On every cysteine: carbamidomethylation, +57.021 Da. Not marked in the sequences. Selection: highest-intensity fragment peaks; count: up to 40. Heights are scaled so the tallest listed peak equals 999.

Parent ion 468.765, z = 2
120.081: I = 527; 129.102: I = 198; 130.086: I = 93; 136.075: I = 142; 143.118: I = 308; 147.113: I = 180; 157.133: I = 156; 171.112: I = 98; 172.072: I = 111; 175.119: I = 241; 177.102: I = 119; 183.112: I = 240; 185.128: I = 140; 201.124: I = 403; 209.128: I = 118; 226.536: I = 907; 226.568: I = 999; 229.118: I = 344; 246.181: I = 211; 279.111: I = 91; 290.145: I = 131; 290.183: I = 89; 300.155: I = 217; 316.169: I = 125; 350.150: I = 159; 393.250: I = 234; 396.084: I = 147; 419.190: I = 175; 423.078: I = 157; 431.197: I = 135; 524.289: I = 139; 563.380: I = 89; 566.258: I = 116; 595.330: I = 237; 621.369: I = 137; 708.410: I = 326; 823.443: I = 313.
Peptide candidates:
1) LDLAMFVK - very high
Calculated monoisotopic mass: 935.5150 Da
Bonds covered: 7 of 7
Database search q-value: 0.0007
From protein: Methylglyoxal synthase (mgsA, A0ABX5QU04)
Protein's organism: Fervidobacterium changbaicum
Precursor neutral mass: 935.515 Da
Stretches of unproven order: none
Peak identities:
120.081: imm(F)
201.124: a_2
229.118: b_2
708.410: y_6
823.443: y_7
595.330: y_5
393.250: y_3
300.155: int. DLA
246.181: y_2
129.102: y_1-H2O
147.113: y_1
524.289: y_4
431.197: int. DLAM
316.169: int. LAM
130.086: y_1-NH3

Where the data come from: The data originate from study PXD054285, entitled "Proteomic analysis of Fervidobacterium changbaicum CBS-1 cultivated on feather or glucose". This sample is of Fervidobacterium changbaicum origin. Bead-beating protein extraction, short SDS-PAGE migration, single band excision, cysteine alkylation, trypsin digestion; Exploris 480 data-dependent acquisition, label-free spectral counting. Sample details: strain: CBS-1; genome: CP026721. Digested with trypsin. Mass spectrometer: Orbitrap Exploris 480.